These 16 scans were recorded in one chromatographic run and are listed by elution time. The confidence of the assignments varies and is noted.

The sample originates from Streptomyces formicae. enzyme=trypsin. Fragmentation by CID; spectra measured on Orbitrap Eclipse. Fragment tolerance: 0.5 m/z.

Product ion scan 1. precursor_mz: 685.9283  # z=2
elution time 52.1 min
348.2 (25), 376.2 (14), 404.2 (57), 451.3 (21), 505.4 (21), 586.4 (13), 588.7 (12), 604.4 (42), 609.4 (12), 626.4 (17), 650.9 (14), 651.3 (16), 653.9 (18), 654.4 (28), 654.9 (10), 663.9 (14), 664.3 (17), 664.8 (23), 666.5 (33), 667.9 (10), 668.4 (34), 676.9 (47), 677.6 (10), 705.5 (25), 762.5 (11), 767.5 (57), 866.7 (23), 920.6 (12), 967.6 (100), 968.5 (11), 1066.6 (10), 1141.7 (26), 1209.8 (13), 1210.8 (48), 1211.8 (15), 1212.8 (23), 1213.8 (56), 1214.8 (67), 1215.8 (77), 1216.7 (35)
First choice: [TMTpro]-VTVTGGTK[TMTpro] (0.99)
Formula: C48[13C]14H109N11[15N]4O18
Explained intensity: 43%
Protein match: Ferrous iron transport periplasmic protein EfeO, contains peptidase-M75 domain and (Frequently) cupredoxin-like domain (KY5_2273, A0A291Q6D4)
Species: Streptomyces formicae
Cleavage: one end was not made by the enzyme
Residues the ladder does not order: G6-T7
Annotation: 451.3 y1 | 609.4 y3 | 666.5 y4 | 767.5 y5 | 866.7 y6 | 967.6 y7 | 404.2 b1 | 505.4 b2 | 604.4 b3 | 705.5 b4 | 762.5 b5 | 920.6 b7 | 586.4 b3-H2O | 676.9 prec-H2O++ | 968.5 y7 13C

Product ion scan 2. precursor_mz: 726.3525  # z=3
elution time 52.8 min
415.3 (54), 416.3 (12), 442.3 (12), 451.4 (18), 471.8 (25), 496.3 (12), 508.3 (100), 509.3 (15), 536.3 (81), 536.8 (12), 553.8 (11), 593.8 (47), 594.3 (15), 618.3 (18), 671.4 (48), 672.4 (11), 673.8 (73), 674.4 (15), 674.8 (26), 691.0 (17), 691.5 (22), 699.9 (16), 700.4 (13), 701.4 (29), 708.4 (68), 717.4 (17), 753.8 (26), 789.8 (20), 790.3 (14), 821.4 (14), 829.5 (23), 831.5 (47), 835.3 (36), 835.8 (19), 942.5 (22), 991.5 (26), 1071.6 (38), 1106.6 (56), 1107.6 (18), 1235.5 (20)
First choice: [TMTpro]-HC[Carbamidomethyl]VQLEN[Deamidated]C[Carbamidomethyl]C[Carbamidomethyl]YGK[TMTpro] (0.99)
Formula: C79[13C]14H147N21[15N]4O28S3
Explained intensity: 74%
Protein match: Glycosyl hydrolase family 109 protein (KY5_0521, A0A291Q1E4)
Species: Streptomyces formicae
Residues the ladder does not order: C2-V3
Annotation: 451.4 y1 | 508.3 y2 | 671.4 y3 | 831.5 y4 | 991.5 y5 | 496.3 y5++ | 1106.6 y6 | 553.8 y6++ | 1235.5 y7 | 618.3 y7++ | 442.3 b1 | 701.4 b3 | 829.5 b4 | 415.3 b4++ | 942.5 b5 | 471.8 b5++ | 1071.6 b6 | 536.3 b6++ | 593.8 b7++ | 673.8 b8++ | 753.8 b9++ | 835.3 b10++ | 509.3 y2 13C | 672.4 y3 13C | 1107.6 y6 13C

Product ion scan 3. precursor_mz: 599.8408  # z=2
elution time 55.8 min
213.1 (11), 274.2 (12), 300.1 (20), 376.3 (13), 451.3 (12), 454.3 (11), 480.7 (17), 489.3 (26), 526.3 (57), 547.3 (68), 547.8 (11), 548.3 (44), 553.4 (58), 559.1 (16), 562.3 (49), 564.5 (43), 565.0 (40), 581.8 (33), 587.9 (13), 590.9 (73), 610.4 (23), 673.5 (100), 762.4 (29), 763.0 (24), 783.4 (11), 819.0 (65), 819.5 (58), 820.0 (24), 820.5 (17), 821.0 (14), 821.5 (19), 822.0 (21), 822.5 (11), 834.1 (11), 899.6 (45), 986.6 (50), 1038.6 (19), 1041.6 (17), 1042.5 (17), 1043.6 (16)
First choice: [TMTpro]-ALIAPESHG (0.99)
Formula: C47[13C]7H88N12[15N]2O16
Explained intensity: 37%
Protein match: DNA-binding protein (KY5_0337, A0A291Q1I0)
Species: Streptomyces formicae
Cleavage: one end was not made by the enzyme
Residues the ladder does not order: I3-A4, P5-E6
Annotation: 213.1 y2 | 300.1 y3 | 526.3 y5 | 376.3 b1 | 489.3 b2 | 673.5 b4 | 899.6 b6 | 986.6 b7 | 562.3 b8++ | 590.9 prec-H2O++

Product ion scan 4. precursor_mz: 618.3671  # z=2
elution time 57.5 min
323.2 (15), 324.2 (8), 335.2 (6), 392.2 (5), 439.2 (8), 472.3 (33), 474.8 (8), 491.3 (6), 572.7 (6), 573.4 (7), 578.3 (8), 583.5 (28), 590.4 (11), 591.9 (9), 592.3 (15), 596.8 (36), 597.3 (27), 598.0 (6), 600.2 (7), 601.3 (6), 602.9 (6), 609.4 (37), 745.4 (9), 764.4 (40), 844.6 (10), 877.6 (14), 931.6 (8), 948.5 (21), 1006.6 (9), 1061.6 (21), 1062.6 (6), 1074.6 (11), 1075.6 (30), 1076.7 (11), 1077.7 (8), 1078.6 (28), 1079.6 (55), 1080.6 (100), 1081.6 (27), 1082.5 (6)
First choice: [TMTpro]-SVSGEIAIR (0.99)
Formula: C47[13C]7H95N13[15N]2O17
Explained intensity: 35%
Protein match: DUF4097 domain-containing protein (KY5_5408c, A0A291QFY3)
Species: Streptomyces formicae
Cleavage: one end was not made by the enzyme
Residues the ladder does not order: G4-E5
Annotation: 472.3 y4 | 745.4 y7 | 844.6 y8 | 392.2 b1 | 491.3 b2 | 578.3 b3 | 764.4 b5 | 877.6 b6 | 948.5 b7 | 1061.6 b8 | 583.5 y5-H2O | 931.6 b7-NH3 | 609.4 prec-H2O++ | 1062.6 b8 13C

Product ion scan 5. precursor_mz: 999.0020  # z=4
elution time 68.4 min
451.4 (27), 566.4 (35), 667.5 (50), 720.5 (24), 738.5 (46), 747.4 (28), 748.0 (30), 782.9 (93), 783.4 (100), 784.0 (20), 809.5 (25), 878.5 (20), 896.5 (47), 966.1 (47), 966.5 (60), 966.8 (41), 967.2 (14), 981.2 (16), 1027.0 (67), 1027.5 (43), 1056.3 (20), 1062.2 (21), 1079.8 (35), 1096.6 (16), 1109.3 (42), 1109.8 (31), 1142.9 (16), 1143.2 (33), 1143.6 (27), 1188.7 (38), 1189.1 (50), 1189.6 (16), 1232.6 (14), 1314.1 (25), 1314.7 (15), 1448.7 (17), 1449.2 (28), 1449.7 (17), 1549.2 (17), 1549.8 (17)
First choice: [TMTpro]-RPVQGWSGGTYAPEN[Deamidated]EDQVSYGNVTVSAATDK[TMTpro] (0.45); [TMTpro]-RPVQ[Deamidated]GWSGGTYAPENEDQVSYGNVTVSAATDK[TMTpro] (0.15); [TMTpro]-RPVQGWSGGTYAPENEDQ[Deamidated]VSYGNVTVSAATDK[TMTpro] (0.15); [TMTpro]-RPVQGWSGGTYAPENEDQVSYGNVTVSAATDK[TMTpro] via the M+1 peak (0.05)
Annotation (best match): 451.4 y1 | 566.4 y2 | 667.5 y3 | 738.5 y4 | 809.5 y5 | 896.5 y6 | 1096.6 y8 | 747.4 b11++ | 782.9 b12++ | 1189.1 b19++ | 1232.6 b20++ | 1314.1 b21++ | 1449.2 b24++ | 1549.2 b26++ | 720.5 y4-H2O | 878.5 y6-H2O

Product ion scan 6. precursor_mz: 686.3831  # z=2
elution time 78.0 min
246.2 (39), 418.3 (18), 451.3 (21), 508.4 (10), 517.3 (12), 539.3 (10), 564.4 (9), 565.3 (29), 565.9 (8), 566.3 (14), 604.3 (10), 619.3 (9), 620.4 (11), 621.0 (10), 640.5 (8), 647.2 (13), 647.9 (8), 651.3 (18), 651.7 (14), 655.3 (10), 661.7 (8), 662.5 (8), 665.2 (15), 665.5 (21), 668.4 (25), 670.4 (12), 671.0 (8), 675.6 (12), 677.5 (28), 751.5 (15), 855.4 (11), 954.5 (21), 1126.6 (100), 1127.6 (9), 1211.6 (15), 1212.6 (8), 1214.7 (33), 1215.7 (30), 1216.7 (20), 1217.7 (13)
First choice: [TMTpro]-LVSFPYDAR (0.99)
Formula: C58[13C]7H99N13[15N]2O17
Explained intensity: 38%
Protein match: SD-repeat containing protein B domain-containing protein (KY5_0206c, A0A291Q152)
Species: Streptomyces formicae
Cleavage: one end was not made by the enzyme
Residues the ladder does not order: P5-D7, A8-R9
Annotation: 246.2 y2 | 855.4 y7 | 954.5 y8 | 418.3 b1 | 517.3 b2 | 604.3 b3 | 751.5 b4 | 1126.6 b7 | 677.5 prec-H2O++ | 1127.6 b7 13C

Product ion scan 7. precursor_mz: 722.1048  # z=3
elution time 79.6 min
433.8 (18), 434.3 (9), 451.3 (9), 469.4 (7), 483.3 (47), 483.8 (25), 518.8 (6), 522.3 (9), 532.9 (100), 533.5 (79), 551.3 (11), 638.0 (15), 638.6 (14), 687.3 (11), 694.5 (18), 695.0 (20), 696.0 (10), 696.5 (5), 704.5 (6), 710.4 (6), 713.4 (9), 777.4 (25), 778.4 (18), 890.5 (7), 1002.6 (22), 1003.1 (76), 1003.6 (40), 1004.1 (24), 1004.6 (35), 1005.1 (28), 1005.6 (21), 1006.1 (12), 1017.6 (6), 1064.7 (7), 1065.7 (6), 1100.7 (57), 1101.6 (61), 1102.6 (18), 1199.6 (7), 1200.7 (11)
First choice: [TMTpro]-K[TMTpro]EVVPIIPETFQR (0.99)
Formula: C88[13C]14H168N20[15N]4O26
Explained intensity: 39%
Protein match: ABC transport protein BldKB (KY5_5222c, A0A291QEL2)
Species: Streptomyces formicae
Cleavage: one end was not made by the enzyme
Residues the ladder does not order: K1-E2, P8-E9, T10-R13
Annotation: 551.3 y4 | 777.4 y6 | 890.5 y7 | 1003.6 y8 | 1100.7 y9 | 1199.6 y10 | 433.8 b2++ | 483.3 b3++ | 1064.7 b4 | 532.9 b4++ | 638.0 b6++ | 694.5 b7++ | 1065.7 b4 13C

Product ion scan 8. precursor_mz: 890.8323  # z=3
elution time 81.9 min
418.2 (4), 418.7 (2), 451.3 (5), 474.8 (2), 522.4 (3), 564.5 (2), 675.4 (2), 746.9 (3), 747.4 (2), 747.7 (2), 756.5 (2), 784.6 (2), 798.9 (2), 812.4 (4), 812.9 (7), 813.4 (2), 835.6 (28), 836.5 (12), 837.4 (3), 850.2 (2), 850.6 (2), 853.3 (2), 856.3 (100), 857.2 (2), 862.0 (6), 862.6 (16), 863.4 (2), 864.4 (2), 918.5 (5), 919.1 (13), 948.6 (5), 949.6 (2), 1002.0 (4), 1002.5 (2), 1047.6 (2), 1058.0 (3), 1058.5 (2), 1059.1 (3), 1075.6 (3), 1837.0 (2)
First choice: IVVQPLDAEQTTASGLVIPDTAK[TMTpro] (0.90)
Formula: C112[13C]7H201N27[15N]2O39
Explained intensity: 25%
Protein match: Co-chaperonin GroES (groES, A0A291QE72)
Species: Streptomyces formicae
Residues the ladder does not order: I1-L16, P19-T21
Annotation: 451.3 y1 | 522.4 y2 | 835.6 y5 | 418.2 y5++ | 948.6 y6 | 1047.6 y7 | 812.4 b16++ | 862.0 b17++ | 1002.0 y17-H2O++ | 746.9 b15-H2O++ | 949.6 y6 13C

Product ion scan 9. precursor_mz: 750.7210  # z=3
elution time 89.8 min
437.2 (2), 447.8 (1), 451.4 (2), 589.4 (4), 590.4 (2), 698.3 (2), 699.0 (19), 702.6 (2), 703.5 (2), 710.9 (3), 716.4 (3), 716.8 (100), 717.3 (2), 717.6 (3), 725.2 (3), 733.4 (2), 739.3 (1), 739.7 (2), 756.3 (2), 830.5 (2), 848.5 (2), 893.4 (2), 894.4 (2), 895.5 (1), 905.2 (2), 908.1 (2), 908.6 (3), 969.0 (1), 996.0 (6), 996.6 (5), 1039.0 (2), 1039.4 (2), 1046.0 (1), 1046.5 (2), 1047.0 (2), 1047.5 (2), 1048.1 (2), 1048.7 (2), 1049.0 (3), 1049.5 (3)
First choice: [TMTpro]-AGGVIQVADELHGFDFDR (0.90)
Formula: C94[13C]7H153N25[15N]2O31
Explained intensity: 8%
Cleavage: one end was not made by the enzyme
Residues the ladder does not order: A1-V4, V7-L11, H12-D15, F16-R18
Annotation: 437.2 y3 | 893.4 y7 | 710.9 y12++ | 589.4 b4 | 702.6 b5 | 590.4 b4 13C

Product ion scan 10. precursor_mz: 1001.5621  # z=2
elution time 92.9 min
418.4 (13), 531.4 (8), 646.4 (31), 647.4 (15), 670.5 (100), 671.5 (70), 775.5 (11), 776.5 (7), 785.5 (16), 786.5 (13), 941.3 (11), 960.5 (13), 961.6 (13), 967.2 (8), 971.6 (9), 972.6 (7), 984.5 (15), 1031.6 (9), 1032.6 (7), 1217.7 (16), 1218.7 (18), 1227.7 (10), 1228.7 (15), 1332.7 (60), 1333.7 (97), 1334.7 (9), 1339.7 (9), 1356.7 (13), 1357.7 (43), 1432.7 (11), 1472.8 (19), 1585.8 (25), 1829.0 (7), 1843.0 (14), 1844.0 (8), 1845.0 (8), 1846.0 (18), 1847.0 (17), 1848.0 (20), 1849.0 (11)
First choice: [TMTpro]-LLDEGQAGEN[Deamidated]VGLLLR (0.99)
Formula: C81[13C]7H149N21[15N]2O29
Explained intensity: 43%
Protein match: Elongation factor Tu (tuf, A0A291QDM5)
Species: Streptomyces formicae
Residues the ladder does not order: G5-Q6, G8-E9, V11-R16
Annotation: 670.5 y6 | 785.5 y7 | 971.6 y9 | 1227.7 y12 | 1356.7 y13 | 418.4 b1 | 531.4 b2 | 646.4 b3 | 775.5 b4 | 960.5 b6 | 1031.6 b7 | 1217.7 b9 | 1332.7 b10 | 1339.7 y13-NH3 | 647.4 b3 13C | 776.5 b4 13C | 972.6 y9 13C | 1032.6 b7 13C

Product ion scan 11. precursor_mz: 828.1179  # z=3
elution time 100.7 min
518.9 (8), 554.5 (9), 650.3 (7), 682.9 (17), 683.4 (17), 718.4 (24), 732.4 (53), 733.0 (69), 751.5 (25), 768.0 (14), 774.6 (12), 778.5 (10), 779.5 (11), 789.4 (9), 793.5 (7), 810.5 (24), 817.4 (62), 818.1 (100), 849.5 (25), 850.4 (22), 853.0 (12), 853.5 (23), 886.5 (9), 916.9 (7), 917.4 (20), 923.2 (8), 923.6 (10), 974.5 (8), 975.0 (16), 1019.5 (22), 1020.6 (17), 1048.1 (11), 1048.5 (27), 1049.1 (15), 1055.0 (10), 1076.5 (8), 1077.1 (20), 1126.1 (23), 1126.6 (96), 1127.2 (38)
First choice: [TMTpro]-RAVGQGYASGLVGIAQDFGVNV (0.99)
Formula: C104[13C]7H177N29[15N]2O33
Explained intensity: 38%
Cleavage: one end was not made by the enzyme
Residues the ladder does not order: R1-Y7, S9-L11, G13-I14, N21-V22
Annotation: 650.3 y6 | 778.5 y7 | 849.5 y8 | 1019.5 y10 | 518.9 b7++ | 554.5 b8++ | 682.9 b11++ | 732.4 b12++ | 817.4 b14++ | 853.5 b15++ | 916.9 b16++ | 975.0 b17++ | 1048.5 b18++ | 1077.1 b19++ | 1126.1 b20++ | 1020.6 y10 13C

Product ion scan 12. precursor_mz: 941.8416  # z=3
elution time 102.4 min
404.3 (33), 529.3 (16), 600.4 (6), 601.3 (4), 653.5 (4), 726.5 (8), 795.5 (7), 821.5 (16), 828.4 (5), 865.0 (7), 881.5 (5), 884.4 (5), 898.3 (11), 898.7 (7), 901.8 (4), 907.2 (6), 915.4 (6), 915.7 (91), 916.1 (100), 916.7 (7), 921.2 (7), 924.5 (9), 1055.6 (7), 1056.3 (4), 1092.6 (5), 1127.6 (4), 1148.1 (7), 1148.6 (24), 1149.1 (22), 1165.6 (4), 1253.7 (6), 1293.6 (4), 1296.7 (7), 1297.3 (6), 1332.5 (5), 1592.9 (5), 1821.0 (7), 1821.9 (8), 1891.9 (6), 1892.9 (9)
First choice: [TMTpro]-VPPGAPIGVGGVDFEAVELDAPAGATL (0.90)
Formula: C122[13C]7H204N28[15N]2O40
Explained intensity: 44%
Cleavage: one end was not made by the enzyme
Residues the ladder does not order: P2-A5, P6-G8, G10-E15, V17-E18, L19-D20, P22-L27
Annotation: 529.3 y6 | 600.4 y7 | 828.4 y9 | 1127.6 y12 | 916.1 y19++ | 404.3 b1 | 726.5 b5 | 1092.6 b9 | 884.4 b16++ | 1148.6 b21++ | 907.2 y19-H2O++ | 795.5 a6

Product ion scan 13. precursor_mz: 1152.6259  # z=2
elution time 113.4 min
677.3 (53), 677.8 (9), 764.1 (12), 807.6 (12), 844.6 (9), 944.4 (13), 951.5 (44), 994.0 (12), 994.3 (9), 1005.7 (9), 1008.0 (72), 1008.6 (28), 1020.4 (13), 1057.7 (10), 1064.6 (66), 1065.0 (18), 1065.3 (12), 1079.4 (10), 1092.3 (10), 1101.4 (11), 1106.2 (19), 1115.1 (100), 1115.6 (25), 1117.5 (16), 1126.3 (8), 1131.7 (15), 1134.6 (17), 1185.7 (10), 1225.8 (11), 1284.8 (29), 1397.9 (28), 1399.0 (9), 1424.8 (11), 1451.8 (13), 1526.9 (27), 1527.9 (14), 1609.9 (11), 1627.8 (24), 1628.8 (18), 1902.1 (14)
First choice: [TMTpro]-ESGVPGLLQVLESC[Carbamidomethyl]GALLTG (0.90)
Formula: C94[13C]7H171N23[15N]2O33S
Explained intensity: 32%
Protein match: Ribosomal-protein-alanine acetyltransferase (KY5_3833, A0A291QAW8)
Species: Streptomyces formicae
Cleavage: one end was not made by the enzyme
Residues the ladder does not order: E1-V4, P5-L7, S13-A16, L17-G20
Annotation: 1020.4 y10 | 1627.8 y16 | 677.3 b4 | 944.4 b7 | 1057.7 b8 | 1185.7 b9 | 1284.8 b10 | 1397.9 b11 | 1526.9 b12 | 1902.1 b16 | 1609.9 y16-H2O | 1399.0 b11 13C | 1527.9 b12 13C | 1628.8 y16 13C

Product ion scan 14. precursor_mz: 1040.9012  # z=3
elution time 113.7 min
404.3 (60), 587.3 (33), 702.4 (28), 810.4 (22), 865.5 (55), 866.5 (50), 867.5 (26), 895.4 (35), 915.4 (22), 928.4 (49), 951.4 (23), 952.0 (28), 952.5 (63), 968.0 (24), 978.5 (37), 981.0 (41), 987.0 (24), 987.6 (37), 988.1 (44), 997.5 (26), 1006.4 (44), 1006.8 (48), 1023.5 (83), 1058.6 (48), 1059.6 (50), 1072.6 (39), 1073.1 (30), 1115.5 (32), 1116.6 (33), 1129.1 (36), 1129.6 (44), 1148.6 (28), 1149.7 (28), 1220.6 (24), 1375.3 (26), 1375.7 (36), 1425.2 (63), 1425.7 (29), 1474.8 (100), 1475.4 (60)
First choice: [TMTpro]-VPATSANLGPGYDALGLALGLYDDVVVR (0.70); [TMTpro]-VPATSANLGPGFDALGLSLGLYDDVVVR (0.20)
Annotation (best match): 587.3 y5 | 702.4 y6 | 865.5 y7 | 978.5 y8 | 1148.6 y10 | 404.3 b1 | 1058.6 b8 | 1115.5 b9 | 810.4 b14++ | 895.4 b16++ | 952.0 b17++ | 987.0 b18++ | 1072.6 b20++ | 1129.1 b21++

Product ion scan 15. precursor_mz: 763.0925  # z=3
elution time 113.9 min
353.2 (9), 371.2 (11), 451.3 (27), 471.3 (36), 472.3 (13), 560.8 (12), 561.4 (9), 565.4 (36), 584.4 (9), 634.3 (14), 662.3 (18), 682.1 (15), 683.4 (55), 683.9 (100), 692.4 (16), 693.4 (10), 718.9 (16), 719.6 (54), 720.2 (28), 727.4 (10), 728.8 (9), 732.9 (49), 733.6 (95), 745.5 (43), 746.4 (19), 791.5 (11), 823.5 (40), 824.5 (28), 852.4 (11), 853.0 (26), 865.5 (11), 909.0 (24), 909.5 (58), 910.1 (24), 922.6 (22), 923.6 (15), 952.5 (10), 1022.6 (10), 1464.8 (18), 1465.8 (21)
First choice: [TMTpro]-DQFGLSWQVVPAALPELL (0.90)
Formula: C102[13C]7H168N22[15N]2O29
Explained intensity: 30%
Protein match: 3-demethylubiquinone-9 3-methyltransferase (KY5_0286, A0A291Q1D8)
Species: Streptomyces formicae
Cleavage: one end was not made by the enzyme
Residues the ladder does not order: D1-L5, W7-V9, P11-A13, P15-L18
Annotation: 471.3 y4 | 584.4 y5 | 823.5 y8 | 922.6 y9 | 865.5 b5 | 952.5 b6 | 683.4 b9++ | 1464.8 b10 | 732.9 b10++ | 852.4 b13++ | 909.0 b14++ | 472.3 y4 13C | 923.6 y9 13C

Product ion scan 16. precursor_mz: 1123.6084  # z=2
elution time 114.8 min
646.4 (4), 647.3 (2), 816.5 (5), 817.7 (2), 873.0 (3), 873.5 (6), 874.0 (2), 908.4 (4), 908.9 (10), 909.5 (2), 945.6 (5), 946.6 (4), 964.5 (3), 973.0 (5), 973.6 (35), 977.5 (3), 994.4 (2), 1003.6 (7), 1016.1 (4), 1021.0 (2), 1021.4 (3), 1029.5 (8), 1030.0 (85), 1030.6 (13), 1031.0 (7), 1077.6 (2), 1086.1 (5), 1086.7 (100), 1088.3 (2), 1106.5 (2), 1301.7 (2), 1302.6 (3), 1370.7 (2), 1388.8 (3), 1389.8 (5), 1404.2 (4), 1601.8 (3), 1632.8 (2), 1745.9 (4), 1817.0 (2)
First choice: [TMTpro]-DLIGLESGDALNEIAEILG (0.60)
Annotation: 1301.7 y13 | 646.4 b3 | 816.5 b5 | 945.6 b6 | 1388.8 b11 | 1370.7 b11-H2O | 647.3 b3 13C | 817.7 b5 13C | 946.6 b6 13C